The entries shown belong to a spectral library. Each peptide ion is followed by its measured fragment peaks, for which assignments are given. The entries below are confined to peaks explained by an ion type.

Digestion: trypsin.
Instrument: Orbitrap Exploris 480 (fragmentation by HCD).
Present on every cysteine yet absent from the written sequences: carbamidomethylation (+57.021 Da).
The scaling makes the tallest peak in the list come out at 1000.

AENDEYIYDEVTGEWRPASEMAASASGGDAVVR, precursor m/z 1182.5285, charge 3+
[173.091,302] = a2
[175.119,286] = y1
[201.087,575] = b2
[230.077,286] = ND internal
[359.118,349] = END internal
[430.156,356] = b4
[444.294,348] = y4
[541.187,158] = b5-H2O
[542.172,178] = b5-NH3
[559.198,515] = b5
[673.355,309] = y7
[705.239,354] = b6-NH3
[722.262,814] = b6
[760.395,590] = y8
[818.324,349] = b7-NH3
[831.436,355] = y9
[835.346,543] = b7
[866.431,402] = y18++
[918.460,471] = y10
[959.468,194] = y19++
[959.966,441] = y19++ iso1
[989.506,216] = y11
[998.400,207] = b8
[1052.500,308] = y21++
[1060.547,246] = y12
[1103.025,589] = y22++
[1191.592,176] = y13
[1217.068,303] = y24++
[1274.602,337] = y25++
[1347.104,185] = y26-H2O++
[1356.123,1000] = y26++
[1412.676,387] = y27++
[1494.212,418] = y28++
[1575.726,252] = y17
Match probability: 99%